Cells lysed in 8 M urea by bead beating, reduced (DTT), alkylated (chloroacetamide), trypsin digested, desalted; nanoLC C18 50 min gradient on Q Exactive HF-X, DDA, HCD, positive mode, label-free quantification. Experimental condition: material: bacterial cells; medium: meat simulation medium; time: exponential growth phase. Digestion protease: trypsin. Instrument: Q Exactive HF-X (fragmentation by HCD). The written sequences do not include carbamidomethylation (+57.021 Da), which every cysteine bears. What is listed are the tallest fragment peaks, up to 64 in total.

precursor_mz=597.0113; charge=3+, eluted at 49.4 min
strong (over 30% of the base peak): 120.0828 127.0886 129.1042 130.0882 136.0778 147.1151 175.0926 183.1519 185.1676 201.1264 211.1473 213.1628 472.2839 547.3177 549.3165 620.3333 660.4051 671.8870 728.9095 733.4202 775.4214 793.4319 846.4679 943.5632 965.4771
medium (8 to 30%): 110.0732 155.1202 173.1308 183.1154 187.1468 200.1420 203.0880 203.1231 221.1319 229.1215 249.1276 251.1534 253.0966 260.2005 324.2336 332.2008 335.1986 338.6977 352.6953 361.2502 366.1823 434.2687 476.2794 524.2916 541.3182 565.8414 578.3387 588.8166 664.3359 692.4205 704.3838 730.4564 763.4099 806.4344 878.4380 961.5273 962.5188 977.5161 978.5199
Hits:
- KAINNYAAPLLADVSTK | 99%
Elemental formula: C80H133N21O25 | Error: +18.9 ppm | Matched intensity: 37% | Bond coverage: 10 of 16 | Source protein: Single-stranded-DNA-specific exonuclease RecJ (recJ, A0A291KE20) | Protein's organism: Brochothrix thermosphacta | Measured neutral mass: 1788.012 Da | Residues the ladder does not order: K1-A2, I3-N5, P9-L10, A12-D13, S15-T16
Peak identities:
  147.1151 y1
  335.1986 y3
  434.2687 y4
  620.3333 y6
  733.4202 y7
  943.5632 y9
  472.2839 y9++
  200.1420 b2
  541.3182 b5
  704.3838 b6
  352.6953 b6++
  775.4214 b7
  846.4679 b8
  129.1042 y1-H2O
  130.0882 y1-NH3
  183.1154 b2-NH3
  524.2916 b5-NH3
  324.2336 internal-PLL
  136.0778 imm. Y
Likely co-fragmented peptide: DLSDVDSIMAK (2+), giving b2 229.1215, y5 549.3165, y7 763.4099, y8 878.4380, y9 965.4771